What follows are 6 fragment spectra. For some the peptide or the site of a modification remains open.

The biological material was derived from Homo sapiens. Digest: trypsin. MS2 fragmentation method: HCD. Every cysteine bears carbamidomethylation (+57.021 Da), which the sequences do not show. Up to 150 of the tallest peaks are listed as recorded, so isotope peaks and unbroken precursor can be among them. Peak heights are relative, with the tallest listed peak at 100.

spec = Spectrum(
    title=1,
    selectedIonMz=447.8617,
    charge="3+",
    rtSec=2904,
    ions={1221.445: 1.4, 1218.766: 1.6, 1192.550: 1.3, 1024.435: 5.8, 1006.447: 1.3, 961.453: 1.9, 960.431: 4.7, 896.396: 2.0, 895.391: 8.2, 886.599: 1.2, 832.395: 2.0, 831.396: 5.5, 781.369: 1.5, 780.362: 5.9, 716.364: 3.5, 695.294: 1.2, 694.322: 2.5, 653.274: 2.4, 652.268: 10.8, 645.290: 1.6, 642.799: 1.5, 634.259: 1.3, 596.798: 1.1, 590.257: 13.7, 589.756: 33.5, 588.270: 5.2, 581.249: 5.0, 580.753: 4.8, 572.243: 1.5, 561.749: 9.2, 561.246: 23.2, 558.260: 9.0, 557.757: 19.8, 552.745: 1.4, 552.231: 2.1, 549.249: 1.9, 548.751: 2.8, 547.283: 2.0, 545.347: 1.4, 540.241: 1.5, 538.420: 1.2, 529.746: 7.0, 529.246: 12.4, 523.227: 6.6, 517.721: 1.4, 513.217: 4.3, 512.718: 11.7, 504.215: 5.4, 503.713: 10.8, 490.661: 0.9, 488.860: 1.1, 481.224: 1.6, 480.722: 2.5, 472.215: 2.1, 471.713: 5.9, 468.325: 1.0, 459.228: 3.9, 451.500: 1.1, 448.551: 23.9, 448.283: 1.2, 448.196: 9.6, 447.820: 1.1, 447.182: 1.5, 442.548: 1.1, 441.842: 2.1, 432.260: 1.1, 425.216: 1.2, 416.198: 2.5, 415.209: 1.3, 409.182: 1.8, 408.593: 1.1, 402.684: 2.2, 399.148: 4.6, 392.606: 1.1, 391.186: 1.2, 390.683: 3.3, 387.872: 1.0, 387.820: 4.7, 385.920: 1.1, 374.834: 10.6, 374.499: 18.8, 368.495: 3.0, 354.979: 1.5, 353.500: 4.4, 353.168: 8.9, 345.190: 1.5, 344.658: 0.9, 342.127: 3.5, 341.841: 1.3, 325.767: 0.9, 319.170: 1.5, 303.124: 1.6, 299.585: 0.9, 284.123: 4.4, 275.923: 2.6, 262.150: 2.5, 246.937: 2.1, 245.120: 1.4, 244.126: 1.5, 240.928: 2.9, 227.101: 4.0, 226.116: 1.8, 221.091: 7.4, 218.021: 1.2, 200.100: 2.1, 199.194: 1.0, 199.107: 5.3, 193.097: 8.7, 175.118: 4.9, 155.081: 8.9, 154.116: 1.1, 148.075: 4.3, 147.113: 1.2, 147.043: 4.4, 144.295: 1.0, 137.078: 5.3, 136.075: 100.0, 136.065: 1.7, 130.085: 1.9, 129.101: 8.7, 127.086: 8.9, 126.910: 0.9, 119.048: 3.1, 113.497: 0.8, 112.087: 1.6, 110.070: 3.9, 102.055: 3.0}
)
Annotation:
  102.06 imm. E
  112.09 imm. R-NH3
  127.09 int(GP-CO)
  136.08 imm. Y
  137.08 imm. Y isotope
  155.08 int(GP)
  175.12 y1+
  193.10 a2+
  199.11 int(PE-CO)
  221.09 b2+
  227.10 int(PE)
  244.13 int(DK)
  245.12 y2-NH3+
  262.15 y2+
  284.12 int(GPE)
  342.13 int(PED)
  374.50 y9+++
  374.83 y9+++ isotope
  390.68 y6++
  391.19 y6++ isotope
  399.15 int(GPED)
  409.18 y3+
  459.23 y4-CH4SO+
  480.72 y8-CH4SO++
  481.22 y8-CH4SO++ isotope
  503.71 y8-H2O++
  504.22 y8-H2O++ isotope
  512.72 y8++
  513.22 y8++ isotope
  523.23 y4+
  529.25 y9-CH4SO++
  529.75 y9-CH4SO++ isotope
  557.76 y10-CH4SO++
  558.26 y10-CH4SO++ isotope
  561.25 y9++
  561.75 y9++ isotope
  580.75 y10-H2O++
  588.27 y5-CH4SO+
  589.76 y10++
  590.26 y10++ isotope
  634.26 y5-H2O+
  652.27 y5+
  653.27 y5+ isotope
  716.36 y6-CH4SO+
  780.36 y6+
  781.37 y6+ isotope
  831.40 y7-CH4SO+
  832.40 y7-CH4SO+ isotope
  895.39 y7+
  896.40 y7+ isotope
  960.43 y8-CH4SO+
  1024.44 y8+
Possible peptides:
1. YGPEDKENM(ox)SR - 0.99

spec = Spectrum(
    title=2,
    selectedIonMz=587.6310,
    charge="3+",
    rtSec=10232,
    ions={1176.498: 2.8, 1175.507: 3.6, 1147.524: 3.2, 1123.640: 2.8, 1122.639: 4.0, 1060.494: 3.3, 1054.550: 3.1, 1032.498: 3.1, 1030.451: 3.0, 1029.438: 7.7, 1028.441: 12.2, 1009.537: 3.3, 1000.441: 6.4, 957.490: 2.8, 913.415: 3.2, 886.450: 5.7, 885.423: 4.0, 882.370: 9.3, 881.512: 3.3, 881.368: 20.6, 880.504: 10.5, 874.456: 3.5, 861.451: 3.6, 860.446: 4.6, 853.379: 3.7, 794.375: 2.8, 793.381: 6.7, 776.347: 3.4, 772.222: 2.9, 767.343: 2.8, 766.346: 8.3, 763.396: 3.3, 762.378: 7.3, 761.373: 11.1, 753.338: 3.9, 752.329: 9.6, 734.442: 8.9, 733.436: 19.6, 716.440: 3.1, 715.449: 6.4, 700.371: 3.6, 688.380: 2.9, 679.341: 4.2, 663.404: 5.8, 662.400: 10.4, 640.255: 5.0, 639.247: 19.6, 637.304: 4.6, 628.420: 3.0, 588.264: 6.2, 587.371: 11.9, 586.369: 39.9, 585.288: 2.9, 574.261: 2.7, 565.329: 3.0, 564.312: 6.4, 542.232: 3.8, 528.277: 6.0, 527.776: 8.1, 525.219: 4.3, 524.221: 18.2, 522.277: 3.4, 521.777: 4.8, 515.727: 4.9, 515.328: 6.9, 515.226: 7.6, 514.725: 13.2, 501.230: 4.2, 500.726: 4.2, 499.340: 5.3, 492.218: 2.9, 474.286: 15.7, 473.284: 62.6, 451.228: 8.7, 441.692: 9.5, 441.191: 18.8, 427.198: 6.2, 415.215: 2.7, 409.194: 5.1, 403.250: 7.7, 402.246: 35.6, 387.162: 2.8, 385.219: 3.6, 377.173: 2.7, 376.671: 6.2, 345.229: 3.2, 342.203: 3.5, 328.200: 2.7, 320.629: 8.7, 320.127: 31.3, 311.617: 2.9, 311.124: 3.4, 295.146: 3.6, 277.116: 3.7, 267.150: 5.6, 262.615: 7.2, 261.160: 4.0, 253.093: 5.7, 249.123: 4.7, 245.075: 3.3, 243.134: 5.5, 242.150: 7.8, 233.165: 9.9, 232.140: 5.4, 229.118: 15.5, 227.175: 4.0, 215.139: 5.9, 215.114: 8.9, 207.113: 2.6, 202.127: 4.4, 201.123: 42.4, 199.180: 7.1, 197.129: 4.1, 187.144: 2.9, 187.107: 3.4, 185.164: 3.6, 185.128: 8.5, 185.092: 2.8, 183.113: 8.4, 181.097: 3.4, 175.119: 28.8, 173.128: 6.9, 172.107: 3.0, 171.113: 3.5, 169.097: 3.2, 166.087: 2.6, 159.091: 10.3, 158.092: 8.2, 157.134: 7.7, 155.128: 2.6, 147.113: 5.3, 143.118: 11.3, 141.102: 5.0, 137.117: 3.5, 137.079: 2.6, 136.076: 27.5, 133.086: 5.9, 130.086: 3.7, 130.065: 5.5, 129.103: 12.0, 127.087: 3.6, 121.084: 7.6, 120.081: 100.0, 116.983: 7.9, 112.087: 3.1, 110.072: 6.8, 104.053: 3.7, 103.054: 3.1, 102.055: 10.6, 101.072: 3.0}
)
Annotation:
  102.06 imm. E
  110.07 imm. H
  112.09 imm. R-NH3
  120.08 imm. F
  121.08 imm. F isotope
  143.12 int(GI-CO)
  157.13 int(LA-CO)
  158.09 y1-NH3+
  171.11 int(GI)
  175.12 y1+
  185.13 int(LA)
  201.12 int(N(deam)L-CO)
  202.13 int(N(deam)L-CO) isotope
  215.11 y2-NH3+
  215.14 int(LE-CO)
  229.12 int(N(deam)L)
  232.14 y2+
  233.17 int(FL-CO)
  242.15 int(LAG)
  243.13 int(LE)
  249.12 int(EF-CO)
  253.09 b2+
  261.16 int(FL)
  262.62 b4++
  267.15 int(FF-CO)
  277.12 int(EF)
  295.15 int(FF)
  311.12 b5-H2O++
  311.62 b5-NH3++
  320.13 b5++
  320.63 b5++ isotope
  328.20 y3-NH3+
  376.67 b6++
  377.17 b6++ isotope
  385.22 y4-NH3+
  387.16 int(RDN(deam))
  402.25 y4+
  403.25 y4+ isotope
  409.19 b3+
  441.19 b7++
  441.69 b7++ isotope
  473.28 y5+
  474.29 y5+ isotope
  514.73 b8++
  515.23 b8++ isotope
  515.73 b8++ 2nd isotope
  524.22 b4+
  639.25 b5+
  640.26 b5+ isotope
  733.44 y7+
  734.44 y7+ isotope
  752.33 b6+
  753.34 b6+ isotope
  853.38 a7+
  880.50 y8+
  881.37 b7+
  881.51 y8+ isotope
  882.37 b7+ isotope
  1009.54 y9+
  1028.44 b8+
  1029.44 b8+ isotope
  1030.45 b8+ 2nd isotope
  1122.64 y10+
  1123.64 y10+ isotope
  1147.52 a9+
  1175.51 b9+
Possible peptides:
1. DHRDN(deam)LEFFLAGIGR - 0.99

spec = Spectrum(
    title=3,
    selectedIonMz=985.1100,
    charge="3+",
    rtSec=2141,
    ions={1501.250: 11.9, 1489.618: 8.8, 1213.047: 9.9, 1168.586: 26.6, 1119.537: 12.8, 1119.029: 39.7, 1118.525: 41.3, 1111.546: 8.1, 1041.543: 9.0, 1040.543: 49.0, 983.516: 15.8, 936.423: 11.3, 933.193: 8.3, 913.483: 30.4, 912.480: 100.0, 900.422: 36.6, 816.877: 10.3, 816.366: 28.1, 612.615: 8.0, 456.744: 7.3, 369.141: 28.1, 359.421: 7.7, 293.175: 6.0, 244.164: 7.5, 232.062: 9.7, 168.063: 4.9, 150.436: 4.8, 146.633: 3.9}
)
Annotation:
  244.16 y2+
  456.74 y10++
  912.48 y10+
  913.48 y10+ isotope
  1040.54 y12+
  1041.54 y12+ isotope
  1118.53 y26++
  1119.03 y26++ isotope
  1119.54 y26++ 2nd isotope
  1168.59 y14+
Possible peptides:
1. (carb)-AESGESGGPPGSQDSAAGAEGAGAPAAAASAEPK - 0.60

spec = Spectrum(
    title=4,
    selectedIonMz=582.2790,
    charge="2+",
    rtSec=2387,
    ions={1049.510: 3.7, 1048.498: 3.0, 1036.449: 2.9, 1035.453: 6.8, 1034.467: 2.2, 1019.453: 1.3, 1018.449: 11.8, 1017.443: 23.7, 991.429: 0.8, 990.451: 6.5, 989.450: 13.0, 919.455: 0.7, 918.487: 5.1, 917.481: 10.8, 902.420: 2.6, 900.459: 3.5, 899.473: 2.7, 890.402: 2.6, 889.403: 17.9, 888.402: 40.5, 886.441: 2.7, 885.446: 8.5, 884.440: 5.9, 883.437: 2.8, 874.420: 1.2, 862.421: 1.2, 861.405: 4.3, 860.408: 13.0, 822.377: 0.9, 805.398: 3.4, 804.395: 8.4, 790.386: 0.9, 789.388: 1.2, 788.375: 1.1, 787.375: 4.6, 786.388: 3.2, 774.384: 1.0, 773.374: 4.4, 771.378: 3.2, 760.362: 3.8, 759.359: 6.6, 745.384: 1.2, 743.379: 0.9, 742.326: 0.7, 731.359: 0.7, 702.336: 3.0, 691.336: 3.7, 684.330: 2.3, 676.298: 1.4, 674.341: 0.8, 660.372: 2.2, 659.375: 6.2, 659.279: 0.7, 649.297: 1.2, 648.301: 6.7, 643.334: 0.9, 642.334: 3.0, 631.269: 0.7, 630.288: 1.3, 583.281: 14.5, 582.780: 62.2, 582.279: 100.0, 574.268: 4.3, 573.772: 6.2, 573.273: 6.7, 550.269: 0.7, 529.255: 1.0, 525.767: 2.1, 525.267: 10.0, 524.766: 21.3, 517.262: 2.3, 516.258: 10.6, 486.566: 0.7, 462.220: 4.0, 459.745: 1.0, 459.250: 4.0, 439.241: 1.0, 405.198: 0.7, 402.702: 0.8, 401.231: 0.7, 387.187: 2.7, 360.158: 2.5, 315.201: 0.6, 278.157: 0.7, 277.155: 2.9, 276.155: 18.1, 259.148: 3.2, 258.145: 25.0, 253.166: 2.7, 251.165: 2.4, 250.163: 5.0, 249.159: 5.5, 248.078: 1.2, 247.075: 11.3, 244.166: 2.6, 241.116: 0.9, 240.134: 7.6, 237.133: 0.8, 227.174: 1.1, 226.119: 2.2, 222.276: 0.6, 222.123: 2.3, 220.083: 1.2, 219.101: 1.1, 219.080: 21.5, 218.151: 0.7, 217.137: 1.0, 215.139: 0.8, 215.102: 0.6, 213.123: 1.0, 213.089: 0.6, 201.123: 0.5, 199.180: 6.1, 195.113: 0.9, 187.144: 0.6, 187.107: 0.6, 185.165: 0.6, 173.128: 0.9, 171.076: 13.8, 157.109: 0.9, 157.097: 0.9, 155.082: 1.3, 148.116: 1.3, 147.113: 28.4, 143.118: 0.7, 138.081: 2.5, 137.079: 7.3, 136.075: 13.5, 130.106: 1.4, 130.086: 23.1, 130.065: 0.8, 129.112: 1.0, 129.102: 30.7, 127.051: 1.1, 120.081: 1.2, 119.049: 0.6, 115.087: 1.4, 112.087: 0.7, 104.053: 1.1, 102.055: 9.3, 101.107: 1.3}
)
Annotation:
  101.11 imm. K
  102.06 imm. E
  104.05 imm. M
  112.09 imm. R-NH3
  129.10 y1-H2O+
  129.11 imm. R
  130.09 y1-NH3+
  147.11 y1+
  148.12 y1+ isotope
  219.08 a2+
  220.08 a2+ isotope
  247.08 b2+
  248.08 b2+ isotope
  258.15 y2-H2O+
  259.15 y2-H2O+ isotope
  276.16 y2+
  360.16 b3+
  387.19 y3-H2O+
  401.23 int(MIR)
  402.70 y6++
  405.20 y3+
  459.25 y7++
  462.22 y4+
  516.26 b4+
  517.26 b4+ isotope
  524.77 y8++
  525.27 y8++ isotope
  525.77 y8++ 2nd isotope
  529.26 int(RWGE)
  573.27 precursor-H2O++
  573.77 precursor-H2O++ isotope
  574.27 precursor-H2O++ 2nd isotope
  582.28 precursor++
  582.78 precursor++ isotope
  583.28 precursor++ 2nd isotope
  630.29 y5-H2O+
  631.27 y5-NH3+
  648.30 y5+
  674.34 a5+
  684.33 b5-H2O+
  702.34 b5+
  742.33 b6-NH3+
  759.36 b6+
  760.36 b6+ isotope
  786.39 y6-H2O+
  787.38 y6-NH3+
  788.38 y6-NH3+ isotope
  804.40 y6+
  805.40 y6+ isotope
  860.41 a7+
  861.41 a7+ isotope
  888.40 b7+
  889.40 b7+ isotope
  890.40 b7+ 2nd isotope
  899.47 y7-H2O+
  900.46 y7-NH3+
  917.48 y7+
  918.49 y7+ isotope
  989.45 a8+
  990.45 a8+ isotope
  1017.44 b8+
  1018.45 b8+ isotope
  1019.45 b8+ 2nd isotope
Possible peptides:
1. DMIRWGEEK - 0.99

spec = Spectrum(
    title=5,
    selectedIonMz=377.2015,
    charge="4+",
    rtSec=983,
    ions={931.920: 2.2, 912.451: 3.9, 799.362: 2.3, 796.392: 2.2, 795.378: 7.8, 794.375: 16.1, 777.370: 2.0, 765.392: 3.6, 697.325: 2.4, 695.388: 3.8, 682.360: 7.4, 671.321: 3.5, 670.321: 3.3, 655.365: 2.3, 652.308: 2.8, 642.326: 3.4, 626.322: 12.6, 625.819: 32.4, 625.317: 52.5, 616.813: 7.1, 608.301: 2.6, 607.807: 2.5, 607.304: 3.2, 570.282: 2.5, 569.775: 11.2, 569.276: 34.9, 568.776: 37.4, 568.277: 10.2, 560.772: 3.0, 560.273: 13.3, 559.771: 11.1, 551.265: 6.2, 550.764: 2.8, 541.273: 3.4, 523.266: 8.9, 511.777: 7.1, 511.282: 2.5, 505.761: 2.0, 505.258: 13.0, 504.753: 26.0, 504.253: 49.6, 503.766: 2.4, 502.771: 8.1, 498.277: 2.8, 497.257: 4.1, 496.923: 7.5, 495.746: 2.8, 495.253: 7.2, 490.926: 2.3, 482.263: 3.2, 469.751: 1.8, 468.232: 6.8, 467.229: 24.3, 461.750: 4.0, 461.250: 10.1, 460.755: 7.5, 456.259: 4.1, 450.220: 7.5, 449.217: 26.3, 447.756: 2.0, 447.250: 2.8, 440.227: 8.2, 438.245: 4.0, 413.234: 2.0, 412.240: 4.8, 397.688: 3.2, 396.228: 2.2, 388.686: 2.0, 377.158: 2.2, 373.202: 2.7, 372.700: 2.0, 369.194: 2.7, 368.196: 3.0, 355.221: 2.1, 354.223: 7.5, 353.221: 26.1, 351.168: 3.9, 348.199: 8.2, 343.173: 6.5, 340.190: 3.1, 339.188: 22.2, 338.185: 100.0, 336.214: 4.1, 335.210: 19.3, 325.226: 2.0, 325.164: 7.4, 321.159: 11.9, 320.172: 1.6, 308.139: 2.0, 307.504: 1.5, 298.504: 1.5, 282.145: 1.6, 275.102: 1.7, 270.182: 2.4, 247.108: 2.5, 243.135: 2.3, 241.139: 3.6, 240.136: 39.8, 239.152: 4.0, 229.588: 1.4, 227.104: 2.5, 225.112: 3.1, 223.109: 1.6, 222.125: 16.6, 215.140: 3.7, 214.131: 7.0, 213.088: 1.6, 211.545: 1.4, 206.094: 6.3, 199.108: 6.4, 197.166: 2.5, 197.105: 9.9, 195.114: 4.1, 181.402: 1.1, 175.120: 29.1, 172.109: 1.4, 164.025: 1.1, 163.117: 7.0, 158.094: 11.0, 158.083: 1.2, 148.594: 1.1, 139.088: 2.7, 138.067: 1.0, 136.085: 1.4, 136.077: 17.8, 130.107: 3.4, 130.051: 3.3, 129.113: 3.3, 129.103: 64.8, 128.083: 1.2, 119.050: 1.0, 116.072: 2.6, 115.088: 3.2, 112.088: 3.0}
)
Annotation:
  112.09 imm. R-NH3
  136.08 imm. Y
  158.09 y1-NH3+
  175.12 y1+
  199.11 int(PE-CO)
  214.13 int(GR)
  215.14 int(LE-CO)
  225.11 y3-H2O++
  227.10 int(PE)
  239.15 b2-H2O+
  240.14 b2-NH3+
  241.14 b2-NH3+ isotope
  243.14 int(LE)
  321.16 y2-NH3+
  325.16 int(EGR-H2O)
  338.19 y2+
  339.19 y2+ isotope
  340.19 y2+ 2nd isotope
  343.17 int(EGR)
  348.20 b6-NH3++
  353.22 b3-NH3+
  354.22 b3-NH3+ isotope
  372.70 precursor-H2O++++
  388.69 y6-H2O++
  397.69 y6++
  440.23 int(EGRP)
  449.22 y3-H2O+
  450.22 y3-H2O+ isotope
  456.26 int(LEGR)
  460.76 b8-H2O++
  461.25 b8-NH3++
  461.75 b8-NH3++ isotope
  467.23 y3+
  468.23 y3+ isotope
  482.26 b4-NH3+
  495.25 y8-H2O++
  504.25 y8++
  504.75 y8++ isotope
  505.26 y8++ 2nd isotope
  505.76 y8++ 3rd isotope
  511.28 b9-H2O++
  511.78 b9-NH3++
  559.77 y9-H2O++
  560.27 y9-H2O++ isotope
  560.77 y9-H2O++ 2nd isotope
  568.28 y4+
  568.78 y9++
  569.28 y9++ isotope
  569.78 y9++ 2nd isotope
  625.32 y10++
  625.82 y10++ isotope
  626.32 y10++ 2nd isotope
  695.39 b6-NH3+
  697.33 y5+
  794.38 y6+
  795.38 y6+ isotope
Possible peptides:
1. QKLEGRPETEYR - 0.99

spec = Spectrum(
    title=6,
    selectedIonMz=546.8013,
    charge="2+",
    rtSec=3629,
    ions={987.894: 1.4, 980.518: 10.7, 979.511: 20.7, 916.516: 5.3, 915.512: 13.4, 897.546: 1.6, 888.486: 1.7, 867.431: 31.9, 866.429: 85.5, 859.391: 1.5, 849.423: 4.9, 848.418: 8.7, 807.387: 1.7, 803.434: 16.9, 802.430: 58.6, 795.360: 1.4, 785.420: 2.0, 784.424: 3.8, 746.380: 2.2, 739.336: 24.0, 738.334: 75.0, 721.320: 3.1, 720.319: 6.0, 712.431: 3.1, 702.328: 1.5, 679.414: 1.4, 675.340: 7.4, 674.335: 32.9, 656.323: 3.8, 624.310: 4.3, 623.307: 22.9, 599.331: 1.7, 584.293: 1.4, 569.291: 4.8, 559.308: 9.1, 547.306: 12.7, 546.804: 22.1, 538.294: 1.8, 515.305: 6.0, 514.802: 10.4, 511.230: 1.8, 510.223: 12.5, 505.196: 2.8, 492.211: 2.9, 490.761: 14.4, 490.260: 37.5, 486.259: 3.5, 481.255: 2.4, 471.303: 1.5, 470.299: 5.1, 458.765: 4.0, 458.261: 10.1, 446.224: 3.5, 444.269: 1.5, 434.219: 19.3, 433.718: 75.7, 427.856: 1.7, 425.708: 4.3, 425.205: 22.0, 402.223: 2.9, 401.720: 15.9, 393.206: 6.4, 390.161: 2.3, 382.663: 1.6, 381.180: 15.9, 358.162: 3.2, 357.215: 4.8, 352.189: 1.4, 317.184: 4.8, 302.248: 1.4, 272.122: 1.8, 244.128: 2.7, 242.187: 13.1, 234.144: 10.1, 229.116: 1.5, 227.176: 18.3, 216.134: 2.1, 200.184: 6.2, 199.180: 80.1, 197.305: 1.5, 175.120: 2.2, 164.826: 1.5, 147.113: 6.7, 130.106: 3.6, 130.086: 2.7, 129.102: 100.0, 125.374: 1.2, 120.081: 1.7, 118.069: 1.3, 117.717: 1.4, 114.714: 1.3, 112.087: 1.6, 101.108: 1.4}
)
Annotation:
  101.11 imm. K
  129.10 y1-H2O+
  130.09 y1-NH3+
  130.11 y1-H2O+ isotope
  147.11 y1+
  199.18 a2+
  200.18 a2+ isotope
  216.13 y2-H2O+
  227.18 b2+
  229.12 int(DL)
  234.14 y2+
  242.19 int(LK)
  244.13 int(KD)
  317.18 y3-CH4SO+
  357.22 int(LKD)
  358.16 int(DLE)
  381.18 y3+
  401.72 y7-CH4SO++
  402.22 y7-CH4SO++ isotope
  425.21 y7-NH3++
  425.71 y7-NH3++ isotope
  433.72 y7++
  434.22 y7++ isotope
  446.22 y4-CH4SO+
  458.26 y8-CH4SO++
  458.77 y8-CH4SO++ isotope
  470.30 b4+
  471.30 b4+ isotope
  481.26 y8-H2O++
  486.26 int(KDLE)
  490.26 y8++
  490.76 y8++ isotope
  492.21 y4-H2O+
  505.20 int(DLEM(ox))
  510.22 y4+
  511.23 y4+ isotope
  514.80 precursor-CH4SO++
  515.31 precursor-CH4SO++ isotope
  538.29 precursor-NH3++
  546.80 precursor++
  547.31 precursor++ isotope
  559.31 y5-CH4SO+
  623.31 y5+
  624.31 y5+ isotope
  674.34 y6-CH4SO+
  675.34 y6-CH4SO+ isotope
  712.43 b6+
  720.32 y6-H2O+
  721.32 y6-H2O+ isotope
  738.33 y6+
  739.34 y6+ isotope
  802.43 y7-CH4SO+
  803.43 y7-CH4SO+ isotope
  848.42 y7-H2O+
  849.42 y7-H2O+ isotope
  866.43 y7+
  867.43 y7+ isotope
  915.51 y8-CH4SO+
  916.52 y8-CH4SO+ isotope
  979.51 y8+
  980.52 y8+ isotope
Possible peptides:
1. ILKDLEM(ox)SK - 0.99